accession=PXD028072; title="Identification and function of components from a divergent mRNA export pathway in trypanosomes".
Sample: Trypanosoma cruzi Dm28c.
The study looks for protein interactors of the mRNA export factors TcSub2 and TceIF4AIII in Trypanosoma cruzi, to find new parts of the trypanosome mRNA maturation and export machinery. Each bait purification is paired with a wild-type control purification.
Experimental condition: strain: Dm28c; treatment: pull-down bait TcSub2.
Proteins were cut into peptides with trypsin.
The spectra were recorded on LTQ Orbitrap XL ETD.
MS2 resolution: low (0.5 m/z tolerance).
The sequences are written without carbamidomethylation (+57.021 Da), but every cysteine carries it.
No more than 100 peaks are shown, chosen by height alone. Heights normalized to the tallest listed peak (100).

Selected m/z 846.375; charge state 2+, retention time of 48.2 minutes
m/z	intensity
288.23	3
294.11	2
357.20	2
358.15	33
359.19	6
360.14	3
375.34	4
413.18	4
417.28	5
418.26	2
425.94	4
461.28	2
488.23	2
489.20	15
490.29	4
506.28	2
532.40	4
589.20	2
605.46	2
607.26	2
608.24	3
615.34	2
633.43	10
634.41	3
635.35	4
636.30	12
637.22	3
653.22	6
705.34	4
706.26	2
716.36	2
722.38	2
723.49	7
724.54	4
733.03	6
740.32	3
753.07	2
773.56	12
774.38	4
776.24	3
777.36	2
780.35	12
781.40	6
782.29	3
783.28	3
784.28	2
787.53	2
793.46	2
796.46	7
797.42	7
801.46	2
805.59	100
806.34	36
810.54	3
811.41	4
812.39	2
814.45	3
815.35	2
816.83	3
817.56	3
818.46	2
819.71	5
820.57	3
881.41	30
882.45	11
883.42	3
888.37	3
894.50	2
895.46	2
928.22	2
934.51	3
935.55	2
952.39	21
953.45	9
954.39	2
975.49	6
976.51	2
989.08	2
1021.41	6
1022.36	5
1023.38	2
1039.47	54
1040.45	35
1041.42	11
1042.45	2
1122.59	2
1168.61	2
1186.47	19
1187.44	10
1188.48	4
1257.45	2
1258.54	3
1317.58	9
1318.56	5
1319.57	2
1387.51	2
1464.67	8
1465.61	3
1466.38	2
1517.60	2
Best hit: QVM[Oxidation]MFSATM[Oxidation]TDELR (99%)
Monoisotopic mass: 1690.7365 Da | Explained intensity: 56% | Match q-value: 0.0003 | Protein match: RNA helicase (TCDM_04204, V5B1V6) | Location: 219-232 | Measured neutral mass: 1690.735 Da
Explained peaks:
| m/z | ion |
|---|---|
| 288.23 | y2 |
| 417.28 | y3 |
| 532.40 | y4 |
| 633.43 | y5 |
| 780.35 | y6 |
| 881.41 | y7 |
| 952.39 | y8 |
| 1039.47 | y9 |
| 1186.47 | y10 |
| 1317.58 | y11 |
| 1464.67 | y12 |
| 653.22 | b5 |
| 740.32 | b6 |
| 811.41 | b7 |
| 1517.60 | b13 |
| 934.51 | y8-H2O |
| 1021.41 | y9-H2O |
| 1168.61 | y10-H2O |
| 773.56 | y13-H2O²⁺ |
| 357.20 | b3-H2O |
| 358.15 | b3-NH3 |
| 488.23 | b4-H2O |
| 489.20 | b4-NH3 |
| 635.35 | b5-H2O |
| 636.30 | b5-NH3 |
| 895.46 | b8-NH3 |
| 1257.45 | b11-H2O |
| 1258.54 | b11-NH3 |
| 1387.51 | b12-NH3 |
| 359.19 | b3-NH3 isotope |
| 490.29 | b4-NH3 isotope |
| 634.41 | y5 isotope |
| 637.22 | b5-NH3 isotope |
| 781.40 | y6 isotope |
| 812.39 | b7 isotope |
| 882.45 | y7 isotope |
| 935.55 | y8-H2O isotope |
| 953.45 | y8 isotope |
| 1040.45 | y9 isotope |
| 1187.44 | y10 isotope |
| 1318.56 | y11 isotope |
| 1465.61 | y12 isotope |